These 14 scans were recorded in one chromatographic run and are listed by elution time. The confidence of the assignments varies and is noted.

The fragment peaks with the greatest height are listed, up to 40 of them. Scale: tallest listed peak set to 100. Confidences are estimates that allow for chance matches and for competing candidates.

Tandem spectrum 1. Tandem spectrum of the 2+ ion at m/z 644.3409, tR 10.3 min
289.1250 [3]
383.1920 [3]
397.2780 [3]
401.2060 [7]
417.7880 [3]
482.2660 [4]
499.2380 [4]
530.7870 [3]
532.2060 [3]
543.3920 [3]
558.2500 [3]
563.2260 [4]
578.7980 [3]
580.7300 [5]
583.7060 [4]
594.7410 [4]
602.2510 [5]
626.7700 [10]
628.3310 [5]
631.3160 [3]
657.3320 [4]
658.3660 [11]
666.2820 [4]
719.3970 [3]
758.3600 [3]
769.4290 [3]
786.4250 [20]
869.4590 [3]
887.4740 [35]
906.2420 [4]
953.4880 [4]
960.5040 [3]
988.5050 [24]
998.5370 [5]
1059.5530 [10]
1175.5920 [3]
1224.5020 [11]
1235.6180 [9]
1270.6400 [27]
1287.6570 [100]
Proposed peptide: LDATTQQQLNR (99%)
Bond coverage: 6 of 10
Protein: ATP synthase subunit alpha (atp1, A0A222AK68)
Organism: Phytophthora nicotianae
Assigned peaks:
m/z 383.1920: b(4)-H2O
m/z 401.2060: b(4)
m/z 578.7980: y(10)-H2O 2+
m/z 658.3660: y(5)
m/z 758.3600: b(7)
m/z 786.4250: y(6)
m/z 869.4590: y(7)-H2O
m/z 887.4740: y(7)
m/z 988.5050: y(8)
m/z 1059.5530: y(9)

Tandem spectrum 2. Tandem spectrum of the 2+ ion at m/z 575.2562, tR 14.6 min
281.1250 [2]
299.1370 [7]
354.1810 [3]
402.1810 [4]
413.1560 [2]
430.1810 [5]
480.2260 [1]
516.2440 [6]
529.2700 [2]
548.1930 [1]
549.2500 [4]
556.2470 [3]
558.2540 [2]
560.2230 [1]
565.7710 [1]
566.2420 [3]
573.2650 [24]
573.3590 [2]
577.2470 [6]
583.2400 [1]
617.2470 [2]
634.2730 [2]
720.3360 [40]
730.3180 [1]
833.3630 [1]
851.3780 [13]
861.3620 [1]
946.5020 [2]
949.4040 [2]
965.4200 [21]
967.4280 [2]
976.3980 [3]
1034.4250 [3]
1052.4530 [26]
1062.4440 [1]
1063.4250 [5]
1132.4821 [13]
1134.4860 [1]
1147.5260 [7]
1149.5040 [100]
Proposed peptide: PSNMFGPEDR (99%)
Bond coverage: 6 of 9
Assigned peaks:
m/z 281.1250: b(3)-H2O
m/z 299.1370: b(3)
m/z 402.1810: a(4)
m/z 413.1560: b(4)-NH3
m/z 430.1810: b(4)
m/z 516.2440: y(4)
m/z 549.2500: a(5)
m/z 560.2230: b(5)-NH3
m/z 573.2650: y(5)
m/z 577.2470: b(5)
m/z 617.2470: b(6)-NH3
m/z 634.2730: b(6)
m/z 720.3360: y(6)
m/z 833.3630: y(7)-H2O
m/z 851.3780: y(7)
m/z 965.4200: y(8)
m/z 1052.4530: y(9)
m/z 1149.5040: precursor

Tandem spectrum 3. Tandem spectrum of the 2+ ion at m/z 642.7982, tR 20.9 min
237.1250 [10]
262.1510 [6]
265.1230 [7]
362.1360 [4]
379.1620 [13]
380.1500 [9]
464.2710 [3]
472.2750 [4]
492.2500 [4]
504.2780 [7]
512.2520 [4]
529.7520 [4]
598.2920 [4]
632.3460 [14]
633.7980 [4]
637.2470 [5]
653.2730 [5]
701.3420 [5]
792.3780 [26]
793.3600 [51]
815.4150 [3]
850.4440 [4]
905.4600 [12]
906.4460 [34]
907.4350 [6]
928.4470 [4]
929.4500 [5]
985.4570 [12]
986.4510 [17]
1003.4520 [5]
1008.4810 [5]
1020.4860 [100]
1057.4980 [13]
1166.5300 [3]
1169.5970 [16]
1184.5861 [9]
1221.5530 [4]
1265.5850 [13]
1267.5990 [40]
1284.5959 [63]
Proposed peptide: TYN[Deamidated]LC[Carbamidomethyl]QEISR (55%); else TYNLC[Carbamidomethyl]Q[Deamidated]EISR (40%)
Assigned peaks (best match):
m/z 237.1250: a(2)
m/z 262.1510: y(2)
m/z 265.1230: b(2)
m/z 362.1360: b(3)-H2O
m/z 380.1500: b(3)
m/z 504.2780: y(4)
m/z 632.3460: y(5)
m/z 633.7980: precursor-H2O 2+
m/z 653.2730: b(5)
m/z 792.3780: y(6)
m/z 905.4600: y(7)
m/z 1003.4520: y(8)-NH3
m/z 1020.4860: y(8)
m/z 1166.5300: y(9)-NH3
m/z 1284.5959: precursor

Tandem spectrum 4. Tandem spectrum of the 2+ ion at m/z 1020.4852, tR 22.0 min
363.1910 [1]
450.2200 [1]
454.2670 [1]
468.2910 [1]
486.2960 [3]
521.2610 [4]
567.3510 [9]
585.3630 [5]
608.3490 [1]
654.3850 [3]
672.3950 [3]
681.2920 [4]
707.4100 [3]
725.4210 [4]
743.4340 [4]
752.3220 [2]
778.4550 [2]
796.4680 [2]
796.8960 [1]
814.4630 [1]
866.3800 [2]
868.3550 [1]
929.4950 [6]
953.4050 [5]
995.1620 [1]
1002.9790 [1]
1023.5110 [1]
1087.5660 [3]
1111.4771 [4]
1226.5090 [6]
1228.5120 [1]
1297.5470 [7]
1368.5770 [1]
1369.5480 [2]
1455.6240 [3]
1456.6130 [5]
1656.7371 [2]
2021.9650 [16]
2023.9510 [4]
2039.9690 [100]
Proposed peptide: GTLLTVSAADGTSNAC[Carbamidomethyl]ASDTK (99%)
Bond coverage: 13 of 20
Assigned peaks:
m/z 363.1910: y(3)
m/z 450.2200: y(4)
m/z 468.2910: b(5)-H2O
m/z 486.2960: b(5)
m/z 521.2610: y(5)
m/z 567.3510: b(6)-H2O
m/z 585.3630: b(6)
m/z 654.3850: b(7)-H2O
m/z 672.3950: b(7)
m/z 681.2920: y(6)
m/z 725.4210: b(8)-H2O
m/z 743.4340: b(8)
m/z 752.3220: y(7)
m/z 796.4680: b(9)-H2O
m/z 814.4630: b(9)
m/z 866.3800: y(8)
m/z 929.4950: b(10)
m/z 953.4050: y(9)
m/z 1087.5660: b(12)
m/z 1111.4771: y(11)
m/z 1226.5090: y(12)
m/z 1297.5470: y(13)
m/z 1368.5770: y(14)
m/z 1455.6240: y(15)
m/z 2039.9690: precursor

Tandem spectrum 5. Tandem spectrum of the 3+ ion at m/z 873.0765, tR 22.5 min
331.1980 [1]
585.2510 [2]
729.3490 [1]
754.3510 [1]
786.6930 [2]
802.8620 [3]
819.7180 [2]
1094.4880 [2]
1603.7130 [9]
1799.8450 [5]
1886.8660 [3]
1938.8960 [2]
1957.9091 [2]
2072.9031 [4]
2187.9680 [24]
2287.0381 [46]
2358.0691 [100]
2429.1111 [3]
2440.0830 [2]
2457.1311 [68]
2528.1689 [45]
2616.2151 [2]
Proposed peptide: TESQHADAQAQHAEVPVSADDVAVAA (90%)
Bond coverage: 9 of 25
Protein: Uncharacterized protein (AM587_10017260, W2L534)
Organism: Phytophthora nicotianae
Assigned peaks:
m/z 331.1980: y(4)
m/z 585.2510: int. PVSADD
m/z 1094.4880: b(21) 2+
m/z 1603.7130: b(15)
m/z 1799.8450: b(17)
m/z 1886.8660: b(18)
m/z 1957.9091: b(19)
m/z 2187.9680: b(21)
m/z 2287.0381: b(22)
m/z 2358.0691: b(23)
m/z 2440.0830: b(24)-NH3
m/z 2457.1311: b(24)
m/z 2528.1689: b(25)

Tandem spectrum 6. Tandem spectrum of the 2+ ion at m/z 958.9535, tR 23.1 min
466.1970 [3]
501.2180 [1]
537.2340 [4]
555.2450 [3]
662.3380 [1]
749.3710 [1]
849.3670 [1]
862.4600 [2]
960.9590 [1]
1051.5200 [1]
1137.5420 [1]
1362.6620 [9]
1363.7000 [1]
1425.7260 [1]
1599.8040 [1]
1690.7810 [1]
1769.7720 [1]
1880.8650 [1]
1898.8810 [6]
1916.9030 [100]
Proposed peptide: EPQEAPQSGMLSSDELAK (90%)
Bond coverage: 6 of 17
Assigned peaks:
m/z 466.1970: b(4)-H2O
m/z 537.2340: b(5)-H2O
m/z 555.2450: b(5)
m/z 662.3380: y(6)
m/z 749.3710: y(7)
m/z 849.3670: b(8)-H2O
m/z 862.4600: y(8)
m/z 1137.5420: y(11)
m/z 1362.6620: y(13)
m/z 1690.7810: y(16)
m/z 1916.9030: precursor

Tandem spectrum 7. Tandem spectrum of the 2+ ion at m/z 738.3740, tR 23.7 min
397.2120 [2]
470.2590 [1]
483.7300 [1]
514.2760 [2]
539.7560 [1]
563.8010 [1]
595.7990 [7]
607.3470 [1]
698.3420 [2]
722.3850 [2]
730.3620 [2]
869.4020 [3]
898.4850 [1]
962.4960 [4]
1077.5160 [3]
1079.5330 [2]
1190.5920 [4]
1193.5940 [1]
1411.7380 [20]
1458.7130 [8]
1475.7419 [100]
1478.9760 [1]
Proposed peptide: WVLN[Deamidated]HAM[Oxidation]PIYSK (85%); else something unlisted (15%)
Bond coverage: 5 of 11
Assigned peaks:
m/z 397.2120: y(3)
m/z 483.7300: b(8) 2+
m/z 563.8010: y(10)-CH4SO 2+
m/z 595.7990: y(10) 2+
m/z 607.3470: y(5)
m/z 869.4020: b(7)
m/z 898.4850: y(8)-CH4SO
m/z 1077.5160: y(9)
m/z 1079.5330: b(9)
m/z 1190.5920: y(10)
m/z 1475.7419: precursor

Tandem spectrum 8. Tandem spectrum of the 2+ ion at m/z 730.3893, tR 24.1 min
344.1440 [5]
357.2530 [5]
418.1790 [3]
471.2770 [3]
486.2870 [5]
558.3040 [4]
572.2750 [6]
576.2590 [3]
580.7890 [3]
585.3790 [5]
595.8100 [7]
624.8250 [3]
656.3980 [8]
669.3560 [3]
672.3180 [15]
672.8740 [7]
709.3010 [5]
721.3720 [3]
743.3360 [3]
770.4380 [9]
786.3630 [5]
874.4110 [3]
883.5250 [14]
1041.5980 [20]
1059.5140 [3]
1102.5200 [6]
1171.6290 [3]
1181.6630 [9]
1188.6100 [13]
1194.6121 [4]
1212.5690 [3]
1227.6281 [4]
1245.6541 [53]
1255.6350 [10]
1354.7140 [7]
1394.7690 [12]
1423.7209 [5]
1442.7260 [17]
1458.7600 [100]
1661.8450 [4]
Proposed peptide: NVGM[Oxidation]GTLNAVEPLK as its M+1 isotope (99%)
Bond coverage: 10 of 13
Assigned peaks:
m/z 357.2530: y(3)
m/z 418.1790: b(4)
m/z 486.2870: y(4)
m/z 656.3980: y(6)
m/z 672.8740: y(13) 2+
m/z 721.3720: precursor-NH3 2+
m/z 770.4380: y(7)
m/z 874.4110: b(9)
m/z 883.5250: y(8)
m/z 1041.5980: y(10)
m/z 1102.5200: b(11)
m/z 1188.6100: y(11)
m/z 1227.6281: y(12)-H2O
m/z 1245.6541: y(12)
m/z 1458.7600: precursor

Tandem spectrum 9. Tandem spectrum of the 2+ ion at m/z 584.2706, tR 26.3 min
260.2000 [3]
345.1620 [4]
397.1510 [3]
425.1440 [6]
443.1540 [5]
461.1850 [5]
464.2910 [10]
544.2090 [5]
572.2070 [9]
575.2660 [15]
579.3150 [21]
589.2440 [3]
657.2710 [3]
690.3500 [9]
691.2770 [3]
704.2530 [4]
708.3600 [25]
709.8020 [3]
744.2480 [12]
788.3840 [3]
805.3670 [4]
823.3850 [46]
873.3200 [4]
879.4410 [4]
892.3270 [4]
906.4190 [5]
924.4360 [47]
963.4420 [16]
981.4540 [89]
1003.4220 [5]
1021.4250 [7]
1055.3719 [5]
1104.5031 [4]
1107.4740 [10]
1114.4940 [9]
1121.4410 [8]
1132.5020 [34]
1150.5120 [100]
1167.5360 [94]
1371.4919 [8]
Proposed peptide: WGTDEN[Deamidated]GFIK (99%)
Bond coverage: 8 of 9
Assigned peaks:
m/z 260.2000: y(2)
m/z 345.1620: b(3)
m/z 464.2910: y(4)
m/z 575.2660: precursor-H2O 2+
m/z 579.3150: y(5)
m/z 690.3500: y(6)-H2O
m/z 704.2530: b(6)
m/z 708.3600: y(6)
m/z 744.2480: b(7)-NH3
m/z 805.3670: y(7)-H2O
m/z 823.3850: y(7)
m/z 906.4190: y(8)-H2O
m/z 924.4360: y(8)
m/z 963.4420: y(9)-H2O
m/z 981.4540: y(9)
m/z 1003.4220: b(9)-H2O
m/z 1021.4250: b(9)
m/z 1167.5360: precursor

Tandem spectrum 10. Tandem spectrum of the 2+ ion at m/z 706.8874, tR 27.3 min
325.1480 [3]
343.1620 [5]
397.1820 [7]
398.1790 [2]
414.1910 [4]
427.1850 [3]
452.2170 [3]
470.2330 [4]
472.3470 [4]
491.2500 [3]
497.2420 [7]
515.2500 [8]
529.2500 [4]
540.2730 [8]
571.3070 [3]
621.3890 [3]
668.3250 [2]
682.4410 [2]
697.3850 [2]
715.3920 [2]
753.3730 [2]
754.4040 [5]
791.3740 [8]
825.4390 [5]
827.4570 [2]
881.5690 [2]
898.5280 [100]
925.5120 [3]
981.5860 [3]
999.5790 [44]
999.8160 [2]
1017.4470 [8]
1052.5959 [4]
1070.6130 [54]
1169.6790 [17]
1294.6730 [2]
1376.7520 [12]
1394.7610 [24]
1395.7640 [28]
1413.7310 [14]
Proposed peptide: Q[Deamidated]NVATPEEAILVK (70%); else QN[Deamidated]VATPEEAILVK (20%)
Assigned peaks (best match):
m/z 325.1480: b(3)-H2O
m/z 343.1620: b(3)
m/z 414.1910: b(4)
m/z 427.1850: int. PEEA
m/z 472.3470: y(4)
m/z 497.2420: b(5)-H2O
m/z 515.2500: b(5)
m/z 898.5280: y(8)
m/z 999.5790: y(9)
m/z 1052.5959: y(10)-H2O
m/z 1070.6130: y(10)
m/z 1169.6790: y(11)

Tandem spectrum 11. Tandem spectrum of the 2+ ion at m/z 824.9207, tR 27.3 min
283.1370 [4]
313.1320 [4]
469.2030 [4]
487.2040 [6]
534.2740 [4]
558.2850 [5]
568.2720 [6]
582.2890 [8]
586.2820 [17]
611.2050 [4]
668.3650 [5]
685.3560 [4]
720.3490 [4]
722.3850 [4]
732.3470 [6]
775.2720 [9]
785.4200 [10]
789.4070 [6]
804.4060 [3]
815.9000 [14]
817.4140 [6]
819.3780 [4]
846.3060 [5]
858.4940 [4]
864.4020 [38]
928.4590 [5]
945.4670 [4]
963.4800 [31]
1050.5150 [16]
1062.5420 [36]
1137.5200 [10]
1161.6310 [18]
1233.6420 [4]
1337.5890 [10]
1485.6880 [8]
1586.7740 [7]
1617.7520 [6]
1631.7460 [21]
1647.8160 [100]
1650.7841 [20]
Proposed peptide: ETGQAVVVGSWGAQMK as its M+1 isotope (90%)
Bond coverage: 6 of 15
Assigned peaks:
m/z 469.2030: b(5)-H2O
m/z 534.2740: y(5)
m/z 558.2850: a(6)
m/z 568.2720: b(6)-H2O
m/z 586.2820: b(6)
m/z 685.3560: b(7)
m/z 720.3490: y(6)
m/z 815.9000: precursor-NH3 2+
m/z 864.4020: y(8)
m/z 928.4590: b(10)
m/z 945.4670: y(9)-H2O
m/z 963.4800: y(9)
m/z 1062.5420: y(10)
m/z 1161.6310: y(11)
m/z 1647.8160: precursor

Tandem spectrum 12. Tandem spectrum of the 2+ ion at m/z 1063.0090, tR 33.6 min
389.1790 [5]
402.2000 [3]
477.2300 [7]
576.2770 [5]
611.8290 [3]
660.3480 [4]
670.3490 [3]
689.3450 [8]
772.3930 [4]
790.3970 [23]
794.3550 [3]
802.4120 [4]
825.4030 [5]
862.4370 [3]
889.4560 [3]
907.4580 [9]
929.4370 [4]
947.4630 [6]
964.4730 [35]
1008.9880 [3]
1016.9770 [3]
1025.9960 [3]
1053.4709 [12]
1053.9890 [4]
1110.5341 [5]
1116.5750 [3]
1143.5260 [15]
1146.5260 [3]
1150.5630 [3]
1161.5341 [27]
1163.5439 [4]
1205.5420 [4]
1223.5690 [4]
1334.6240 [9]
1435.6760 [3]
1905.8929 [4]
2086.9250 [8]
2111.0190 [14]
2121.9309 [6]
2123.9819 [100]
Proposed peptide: AFLDELTPQEYGIEQQDK as its M+1 isotope (60%); else something unlisted (40%)
Assigned peaks:
m/z 576.2770: b(5)
m/z 689.3450: b(6)
m/z 772.3930: b(7)-H2O
m/z 790.3970: b(7)
m/z 1053.9890: precursor-NH3 2+
m/z 1334.6240: y(11)
m/z 1435.6760: y(12)
m/z 1905.8929: y(16)

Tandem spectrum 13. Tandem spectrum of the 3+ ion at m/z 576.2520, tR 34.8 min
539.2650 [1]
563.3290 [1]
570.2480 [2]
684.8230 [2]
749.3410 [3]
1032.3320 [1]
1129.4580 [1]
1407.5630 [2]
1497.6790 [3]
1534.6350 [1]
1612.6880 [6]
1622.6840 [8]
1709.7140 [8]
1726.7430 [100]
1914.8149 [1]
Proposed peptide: NDEYEAYAGLQLFR with a calcium ion in place of two protons (+37.947 Da) (unlocalised) (40%); else something unlisted (60%)
Assigned peaks:
m/z 563.3290: y(4)
m/z 570.2480: precursor-H2O 3+
m/z 684.8230: y(11) 2+
m/z 749.3410: y(12) 2+
m/z 1497.6790: y(12)
m/z 1534.6350: b(13)-H2O
m/z 1612.6880: y(13)
m/z 1726.7430: precursor

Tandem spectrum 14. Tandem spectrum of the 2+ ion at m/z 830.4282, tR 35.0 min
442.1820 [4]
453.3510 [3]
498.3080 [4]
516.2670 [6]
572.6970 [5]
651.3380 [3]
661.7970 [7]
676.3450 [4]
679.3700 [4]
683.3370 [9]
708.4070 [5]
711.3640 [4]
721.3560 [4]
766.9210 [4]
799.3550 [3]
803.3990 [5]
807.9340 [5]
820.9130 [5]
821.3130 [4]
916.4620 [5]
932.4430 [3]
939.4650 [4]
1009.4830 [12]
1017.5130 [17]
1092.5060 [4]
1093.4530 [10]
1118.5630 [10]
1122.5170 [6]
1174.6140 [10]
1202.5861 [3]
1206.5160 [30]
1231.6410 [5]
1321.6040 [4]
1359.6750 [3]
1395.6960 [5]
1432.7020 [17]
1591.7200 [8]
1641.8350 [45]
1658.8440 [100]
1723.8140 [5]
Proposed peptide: LLIINC[Carbamidomethyl]EDLDDLGR as its M+1 isotope (75%); else something unlisted (25%)
Assigned peaks:
m/z 453.3510: b(4)
m/z 803.3990: y(7)
m/z 820.9130: precursor-H2O 2+
m/z 932.4430: y(8)
m/z 1206.5160: y(10)
m/z 1432.7020: y(12)

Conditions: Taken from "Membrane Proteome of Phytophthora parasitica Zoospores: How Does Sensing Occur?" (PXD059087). Taxonomy: Phytophthora nicotianae. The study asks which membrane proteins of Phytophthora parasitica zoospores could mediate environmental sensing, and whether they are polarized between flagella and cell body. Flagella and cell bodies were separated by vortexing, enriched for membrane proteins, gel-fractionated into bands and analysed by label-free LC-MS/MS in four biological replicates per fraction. Sample details: material: zoospore flagella membrane fraction; time: zoospore stage; medium: V8 liquid medium, then 2% water agar for 7 days, zoospores released in water; extract: membrane-enriched (Mem-PER), SDS-PAGE gel band in-gel tryptic digest. Proteins were digested with trypsin. The instrument was timsTOF Pro.